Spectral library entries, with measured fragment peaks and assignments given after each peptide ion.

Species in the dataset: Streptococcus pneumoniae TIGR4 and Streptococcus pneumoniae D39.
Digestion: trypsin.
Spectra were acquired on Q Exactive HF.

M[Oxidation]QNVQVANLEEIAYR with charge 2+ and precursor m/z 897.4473
(165.070 38)
(175.119 21) <y1>
(259.077 27) <b2-NH3>
(276.102 68) <b2>
(390.144 44) <b3>
(409.211 30)
(441.932 17)
(489.211 40) <b4>
(522.303 24) <y4>
(780.391 26) <y6>
(1007.506 25) <y8>
(1078.540 100) <y9>
(1177.617 64) <y10>
(1305.689 89) <y11>
(1306.665 47)
(1404.721 24) <y12>
(1518.830 28)
Probability correct: 0.99